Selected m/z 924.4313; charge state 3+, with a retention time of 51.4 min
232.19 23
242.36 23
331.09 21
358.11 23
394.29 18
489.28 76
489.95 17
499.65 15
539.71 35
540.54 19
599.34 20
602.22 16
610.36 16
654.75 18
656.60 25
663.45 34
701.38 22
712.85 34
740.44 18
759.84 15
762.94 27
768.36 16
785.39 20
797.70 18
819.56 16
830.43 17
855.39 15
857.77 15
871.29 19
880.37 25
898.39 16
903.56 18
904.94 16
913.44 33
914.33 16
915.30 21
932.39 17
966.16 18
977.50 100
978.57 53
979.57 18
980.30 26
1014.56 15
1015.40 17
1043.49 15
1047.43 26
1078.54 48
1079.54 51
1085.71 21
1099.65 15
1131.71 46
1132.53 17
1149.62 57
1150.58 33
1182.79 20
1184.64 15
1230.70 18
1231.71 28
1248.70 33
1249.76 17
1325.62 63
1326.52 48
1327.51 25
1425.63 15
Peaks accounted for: 232.19 y2+ | 489.28 y9++ | 539.71 y10++ | 599.34 b5+ | 663.45 b10++ | 712.85 b11++ | 768.36 b6-NH3+ | 785.39 b6+ | 880.37 y8+ | 932.39 b7+ | 977.50 y9+ | 978.57 y9+ iso1 | 1047.43 b8+ | 1078.54 y10+ | 1149.62 y11+ | 1150.58 y11+ iso1 | 1248.70 y12+ | 1249.76 y12+ iso1 | 1325.62 b10+ | 1326.52 b10+ iso1
What it could be:
  IQNENWFDYDVVVATPDMM(+15.99)GVVGR 60%
  IQNENWFDYDVVVATPDM(+15.99)MGVVGR 40%
The fragments leave the site open.
Source protein: Large ribosomal subunit protein uL1 (rplA, B8I5M9); Location: 103-126

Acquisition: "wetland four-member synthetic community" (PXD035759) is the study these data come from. Sample conditions: organism: Ruminiclostridium cellulolyticum + Desulfovibrio vulgaris + Methanospirillum hungatei + Methanosaeta concilii; strain: H10 + Hildenborough + JF-1 + GP6; material: cells (quad-culture cell pellet); medium: modified VM medium with 10 g/L cellulose. The enzyme used for digestion was trypsin. Tandem mass spectra were obtained on LTQ Orbitrap Elite by means of HCD fragmentation. Low-resolution MS/MS; allow 0.5 m/z on fragment masses.